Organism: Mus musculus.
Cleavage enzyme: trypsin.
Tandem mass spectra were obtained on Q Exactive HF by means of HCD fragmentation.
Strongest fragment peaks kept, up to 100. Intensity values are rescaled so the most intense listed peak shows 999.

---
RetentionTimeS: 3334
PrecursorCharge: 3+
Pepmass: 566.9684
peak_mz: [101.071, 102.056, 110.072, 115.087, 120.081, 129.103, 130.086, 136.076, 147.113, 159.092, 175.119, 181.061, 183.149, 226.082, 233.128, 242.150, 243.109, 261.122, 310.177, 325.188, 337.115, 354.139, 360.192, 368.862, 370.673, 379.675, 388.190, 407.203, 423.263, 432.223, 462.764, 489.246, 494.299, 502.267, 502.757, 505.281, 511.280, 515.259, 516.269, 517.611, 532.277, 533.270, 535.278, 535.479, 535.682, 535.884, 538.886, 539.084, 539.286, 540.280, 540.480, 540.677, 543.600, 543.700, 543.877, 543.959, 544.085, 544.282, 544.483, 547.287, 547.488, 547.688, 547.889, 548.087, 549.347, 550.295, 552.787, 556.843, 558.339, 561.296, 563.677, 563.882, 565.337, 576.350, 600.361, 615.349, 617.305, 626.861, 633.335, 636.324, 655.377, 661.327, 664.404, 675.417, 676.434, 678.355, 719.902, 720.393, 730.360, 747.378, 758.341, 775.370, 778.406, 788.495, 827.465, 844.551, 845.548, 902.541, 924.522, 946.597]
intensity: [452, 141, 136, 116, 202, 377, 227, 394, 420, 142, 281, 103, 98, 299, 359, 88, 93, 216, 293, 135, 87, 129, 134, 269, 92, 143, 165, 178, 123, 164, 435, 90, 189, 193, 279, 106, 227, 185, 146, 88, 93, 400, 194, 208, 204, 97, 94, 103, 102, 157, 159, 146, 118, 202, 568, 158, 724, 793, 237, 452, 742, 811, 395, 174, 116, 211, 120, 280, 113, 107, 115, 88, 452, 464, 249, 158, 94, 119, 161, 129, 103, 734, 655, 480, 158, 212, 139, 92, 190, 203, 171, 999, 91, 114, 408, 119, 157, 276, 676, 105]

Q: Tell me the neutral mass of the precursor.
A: In daltons, 1697.883, from (m/z − 1.00728) × 3.

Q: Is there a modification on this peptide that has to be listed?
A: No, nothing to report.

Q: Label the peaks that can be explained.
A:
* 147.113 = y1 +K
* 310.177 = y2 +Y
* 423.263 = y3 +L
* 494.299 = y4 +A
* 565.337 = y5 +A
* 664.404 = y6 +V
* 827.465 = y7 +Y
* 924.522 = y8 +P
* 462.764 = y8^2+
* 432.223 = b4
* 533.270 = b5 +T
* 661.327 = b6 +Q
* 775.370 = b7 +N
* 388.190 = b7^2+
* 129.103 = y1-18
* 130.086 = y1-17
* 515.259 = b5-18
* 758.341 = b7-17
* 379.675 = b7-17^2+
* 633.335 = a6
* 747.378 = a7
* 561.296 = parent-17^3+
* 242.150 = internal-VAA
* 360.192 = internal-PYV
* 502.267 = internal-PYVAA
* 615.349 = internal-PYVAAL
* 101.071 = imm(Q)
* 136.076 = imm(Y)

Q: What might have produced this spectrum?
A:
1. SRSTTQNPYVAALYK (99%)

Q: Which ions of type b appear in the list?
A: b4, b5, b6 and b7.

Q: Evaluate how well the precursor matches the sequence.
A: Since the calculated m/z is 566.9652, the error works out to +5.7 ppm.